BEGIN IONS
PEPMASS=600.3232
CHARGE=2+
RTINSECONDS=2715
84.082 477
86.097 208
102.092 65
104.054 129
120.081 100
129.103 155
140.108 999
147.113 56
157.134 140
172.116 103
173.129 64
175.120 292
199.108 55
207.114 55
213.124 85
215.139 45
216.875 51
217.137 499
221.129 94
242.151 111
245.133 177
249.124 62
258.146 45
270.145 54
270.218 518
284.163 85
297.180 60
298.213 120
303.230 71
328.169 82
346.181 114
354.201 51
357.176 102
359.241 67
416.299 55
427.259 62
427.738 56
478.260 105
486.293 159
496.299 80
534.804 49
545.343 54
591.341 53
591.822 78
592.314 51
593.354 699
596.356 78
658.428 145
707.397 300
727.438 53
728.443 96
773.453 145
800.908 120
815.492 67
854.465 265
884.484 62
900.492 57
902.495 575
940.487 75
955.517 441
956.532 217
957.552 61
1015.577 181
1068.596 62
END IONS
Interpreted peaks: 175.12 (y(1)+ +R), 359.24 (y(2)+ +K(prop)), 496.30 (y(3)+ +H), 593.35 (y(4)+ +P), 297.18 (y(4)++), 707.40 (y(5)+ +N), 354.20 (y(5)++), 854.47 (y(6)+ +F), 427.74 (y(6)++), 955.52 (y(7)+ +T), 478.26 (y(7)++), 1068.60 (y(8)+ +L), 534.80 (y(8)++), 245.13 (b(2)+ +ML), 346.18 (b(3)+ +T), 328.17 (b(3)-H2O+), 217.14 (a(2)+), 86.10 (Imm-L/I), 104.05 (Imm-M), 120.08 (Imm-F)
Sequence: MLTFNPHK(prop)R (90%)
Mass error: +3.1 ppm | Matched intensity: 39% | Backbone bonds with an ion: 8 of 8 | Measured neutral mass: 1198.632 Da | Stretches of unproven order: none

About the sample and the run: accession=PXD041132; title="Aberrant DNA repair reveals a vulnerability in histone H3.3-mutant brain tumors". Sample: Homo sapiens. Recorded for this sample: strain: U2OS; material: cells (histone gel bands from total extract). The peptides result from digestion with trypsin. Run on Q Exactive HF, fragmented with HCD.